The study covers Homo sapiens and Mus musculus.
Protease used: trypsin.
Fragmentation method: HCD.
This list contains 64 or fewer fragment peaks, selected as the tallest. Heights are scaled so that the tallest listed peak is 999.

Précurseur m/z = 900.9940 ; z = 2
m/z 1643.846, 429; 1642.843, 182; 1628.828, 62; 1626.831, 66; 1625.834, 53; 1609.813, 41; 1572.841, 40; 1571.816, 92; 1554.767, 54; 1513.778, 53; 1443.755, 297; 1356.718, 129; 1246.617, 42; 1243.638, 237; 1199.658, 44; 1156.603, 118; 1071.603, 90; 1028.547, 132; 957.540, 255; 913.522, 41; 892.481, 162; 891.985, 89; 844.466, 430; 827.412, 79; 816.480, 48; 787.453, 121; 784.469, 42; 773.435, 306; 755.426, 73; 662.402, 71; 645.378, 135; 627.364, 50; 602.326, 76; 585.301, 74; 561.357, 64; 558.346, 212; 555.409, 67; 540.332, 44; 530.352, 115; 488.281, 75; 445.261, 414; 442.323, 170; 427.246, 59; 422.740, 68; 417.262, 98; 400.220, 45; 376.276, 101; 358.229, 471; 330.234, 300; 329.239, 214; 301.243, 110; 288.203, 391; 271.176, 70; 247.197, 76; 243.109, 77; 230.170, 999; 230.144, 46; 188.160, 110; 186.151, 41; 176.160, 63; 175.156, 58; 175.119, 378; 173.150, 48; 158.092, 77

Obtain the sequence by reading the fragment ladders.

The neutral mass calculated from the precursor m/z 900.9940 and charge 2+ is 1799.973 Da.

y fragments, read from the C-terminus, starting with one water and one proton (19.018):
y1 175.119: +156.101 = R
y2 288.203: +113.084 = L/I
y4 488.281: +200.078 = a gap that could be A + E
y5 602.326: +114.045 = N
y? 1028.547: +426.221 = a gap, not read here
y? 1156.603: +128.056 = Q
y? 1243.638: +87.035 = S
y? 1356.718: +113.080 = L/I
y? 1443.755: +87.037 = S
Beyond the last y ion, up to the whole peptide (MH+): 357.23 = Q with the terminal +229.16

b series, read from the N-terminus, beginning at a proton (1.007):
b1 358.229: +357.222 = Q with the terminal +229.16
b2 445.261: +87.032 = S
b3 558.346: +113.085 = L/I
b4 645.378: +87.032 = S
b5 773.435: +128.057 = Q
b6 844.466: +71.031 = A
b8 1071.603: +227.137 = a gap that could be A + R, or L/I + N, or Q + V
b9 1199.658: +128.055 = Q
b? 1513.778: +314.120 = a gap that could be Q + W
Mass difference, last b ion to MH+ minus H2O: 269.19 = a gap that could be L/I + R

Combined: [+229.1629]-QSLSQA(227.137 Da)QN(200.078 Da)LR. These steps give only the mass of each gap. Leu and Ile weigh the same, so both are written L.

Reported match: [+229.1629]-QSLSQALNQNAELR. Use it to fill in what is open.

The gap of 227.137 is LN, calculated 227.127.
The gap of 200.078 is AE, calculated 200.080.
Its calculated mass is 1799.969 Da, and the precursor gives 1799.973.

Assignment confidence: firm
Fragment matches: 158.092 = y1-NH3, 175.119 = y1, 230.170 = whole tag, 243.109 = internal-NQ, 271.176 = y2-NH3, 288.203 = y2, 330.234 = a1, 358.229 = b1, 400.220 = y3-NH3, 417.262 = a2, 427.246 = b2-H2O, 445.261 = b2, 488.281 = y4, 530.352 = a3, 540.332 = b3-H2O, 558.346 = b3, 585.301 = y5-NH3, 602.326 = y5, 627.364 = b4-H2O, 645.378 = b4, 755.426 = b5-H2O, 773.435 = b5, 816.480 = a6, 844.466 = b6, 891.985 = parent-H2O 2+, 892.481 = parent-NH3 2+, 1028.547 = y9, 1071.603 = b8, 1156.603 = y10, 1199.658 = b9, 1243.638 = y11, 1356.718 = y12, 1443.755 = y13, 1513.778 = b12
Probably co-isolated: [+229.1629]-VLIGGDETPEGQK[+229.1629] (2+, m/z 901.01): 376.276 = y1, 442.323 = b2, 555.409 = b3, 561.357 = y3, 787.453 = y5, 913.522 = b7, 1246.617 = y10